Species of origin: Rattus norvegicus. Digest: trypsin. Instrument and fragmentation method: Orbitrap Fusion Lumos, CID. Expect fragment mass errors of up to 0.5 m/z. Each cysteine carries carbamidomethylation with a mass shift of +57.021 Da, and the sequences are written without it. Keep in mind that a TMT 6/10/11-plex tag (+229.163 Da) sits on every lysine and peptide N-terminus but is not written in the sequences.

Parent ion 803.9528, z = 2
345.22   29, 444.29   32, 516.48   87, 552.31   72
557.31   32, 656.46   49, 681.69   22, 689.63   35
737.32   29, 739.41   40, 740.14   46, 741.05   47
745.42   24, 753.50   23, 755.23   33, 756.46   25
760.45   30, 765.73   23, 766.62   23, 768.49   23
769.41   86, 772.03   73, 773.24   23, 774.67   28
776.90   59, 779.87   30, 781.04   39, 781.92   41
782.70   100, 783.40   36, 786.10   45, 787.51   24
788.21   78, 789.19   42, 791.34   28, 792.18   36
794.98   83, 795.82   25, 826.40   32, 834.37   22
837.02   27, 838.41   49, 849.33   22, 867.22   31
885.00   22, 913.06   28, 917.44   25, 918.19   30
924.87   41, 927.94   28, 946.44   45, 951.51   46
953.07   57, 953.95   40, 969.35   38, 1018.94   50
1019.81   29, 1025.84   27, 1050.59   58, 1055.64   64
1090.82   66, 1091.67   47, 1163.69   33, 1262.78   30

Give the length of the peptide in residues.
Length: 12 residues.

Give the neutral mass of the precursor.
1605.891 Da, obtained as 2 × (m/z − 1.00728).

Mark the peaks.
345.22: b1, 444.29: b2, 552.31: y4, 557.31: b3, 656.46: b4, 769.41: b5, 794.98: prec-18^2+, 838.41: y7, 951.51: y8, 1050.59: y9, 1055.64: b8, 1163.69: y10, 1262.78: y11

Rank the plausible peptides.
1) DVIVIGNDITYR, very high, 99%